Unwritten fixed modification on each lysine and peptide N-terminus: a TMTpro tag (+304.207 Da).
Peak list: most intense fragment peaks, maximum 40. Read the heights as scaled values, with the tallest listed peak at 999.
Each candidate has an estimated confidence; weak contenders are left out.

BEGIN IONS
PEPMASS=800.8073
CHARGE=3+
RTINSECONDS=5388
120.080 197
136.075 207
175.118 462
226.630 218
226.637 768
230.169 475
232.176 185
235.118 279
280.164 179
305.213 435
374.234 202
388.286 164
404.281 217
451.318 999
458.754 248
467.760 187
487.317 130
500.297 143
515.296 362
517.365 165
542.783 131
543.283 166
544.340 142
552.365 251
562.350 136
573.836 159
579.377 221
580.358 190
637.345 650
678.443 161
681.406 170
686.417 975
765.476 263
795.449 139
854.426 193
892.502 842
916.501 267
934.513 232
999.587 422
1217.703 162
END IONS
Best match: SSSAPLSLVALAPHSVQK (90%)
Modified residues: only the fixed ones; Molecular formula: C95[13C]14H184N24[15N]4O31; Calculated monoisotopic mass: 2399.4033 Da; Error: -1.4 ppm; Bond coverage: 8 of 17; Protein: Nascent polypeptide-associated complex subunit alpha, muscle-specific form (Naca, P70670); Taxon: Mus musculus
Fragment annotation: 451.32 is y1, 579.38 is y2, 678.44 is y3, 765.48 is y4, 999.59 is y6, 500.30 is y6^2, 637.35 is b4, 934.51 is b7, 1217.70 is b10, 562.35 is y2-17, 374.23 is y4-18^2, 916.50 is b7-18, 305.21 is cleaved tag

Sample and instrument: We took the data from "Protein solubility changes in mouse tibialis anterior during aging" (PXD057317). Derived from Mus musculus. The sample: material: tibialis anterior muscle; fraction: 30. Proteins were cut into peptides with trypsin. Mass spectrometer: Orbitrap Exploris 480. Fragmentation method: HCD.